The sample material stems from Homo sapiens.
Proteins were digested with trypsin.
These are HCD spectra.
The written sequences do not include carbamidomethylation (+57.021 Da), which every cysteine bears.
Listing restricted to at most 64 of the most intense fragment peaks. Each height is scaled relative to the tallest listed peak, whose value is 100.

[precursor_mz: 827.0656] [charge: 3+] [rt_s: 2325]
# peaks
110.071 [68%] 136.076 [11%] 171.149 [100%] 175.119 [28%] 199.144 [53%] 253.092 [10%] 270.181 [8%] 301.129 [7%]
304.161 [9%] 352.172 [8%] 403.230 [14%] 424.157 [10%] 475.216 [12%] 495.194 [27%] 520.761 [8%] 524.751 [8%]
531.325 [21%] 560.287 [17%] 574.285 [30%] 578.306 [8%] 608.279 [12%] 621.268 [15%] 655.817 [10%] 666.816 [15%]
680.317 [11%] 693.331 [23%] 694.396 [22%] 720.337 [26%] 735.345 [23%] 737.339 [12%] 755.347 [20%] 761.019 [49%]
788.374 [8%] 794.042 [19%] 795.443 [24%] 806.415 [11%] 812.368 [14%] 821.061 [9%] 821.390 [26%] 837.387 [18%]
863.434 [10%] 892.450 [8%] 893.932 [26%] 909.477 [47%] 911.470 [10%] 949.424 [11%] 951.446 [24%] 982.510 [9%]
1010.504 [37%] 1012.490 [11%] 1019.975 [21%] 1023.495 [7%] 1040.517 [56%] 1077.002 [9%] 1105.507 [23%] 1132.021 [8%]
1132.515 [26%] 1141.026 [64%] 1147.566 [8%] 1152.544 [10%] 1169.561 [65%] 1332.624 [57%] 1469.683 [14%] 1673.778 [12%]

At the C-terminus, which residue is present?
Arginine [R].

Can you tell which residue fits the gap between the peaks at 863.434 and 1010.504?
Spacing 147.070 -> phenylalanine (F), residue mass 147.068.

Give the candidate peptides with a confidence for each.
VVAGNHDIGFHYEMNTYKVER
Confidence: very strong, 99%
Alternative assignments: none in contention

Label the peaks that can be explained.
m/z 110.07: imm(H)
m/z 136.08: imm(Y)
m/z 171.15: a2
m/z 175.12: y1
m/z 199.14: b2
m/z 253.09: int. HD
m/z 270.18: b3
m/z 301.13: int. HY
m/z 304.16: y2
m/z 403.23: y3
m/z 424.16: int. YEM
m/z 520.76: y8²⁺
m/z 531.33: y4
m/z 560.29: b6-H2O
m/z 574.29: b11²⁺
m/z 578.31: b6
m/z 655.82: b12²⁺
m/z 666.82: y10²⁺
m/z 693.33: b7
m/z 720.34: b13²⁺
m/z 735.35: y11²⁺
m/z 737.34: y18³⁺
m/z 761.02: y19³⁺
m/z 794.04: y20³⁺
m/z 795.44: y6
m/z 806.42: b8
m/z 821.06: parent-H2O³⁺
m/z 821.39: parent-NH3³⁺
m/z 837.39: y13²⁺
m/z 863.43: b9
m/z 892.45: y7-NH3
m/z 893.93: y14²⁺
m/z 909.48: y7
m/z 951.45: y15²⁺
m/z 982.51: a10
m/z 1010.50: b10
m/z 1019.98: y16²⁺
m/z 1023.50: y8-NH3
m/z 1040.52: y8
m/z 1077.00: y17²⁺
m/z 1105.51: y18²⁺
m/z 1132.02: y19-H2O²⁺
m/z 1132.52: y19-NH3²⁺
m/z 1141.03: y19²⁺
m/z 1147.57: b11
m/z 1152.54: y9-NH3
m/z 1169.56: y9
m/z 1332.62: y10
m/z 1469.68: y11
m/z 1673.78: y13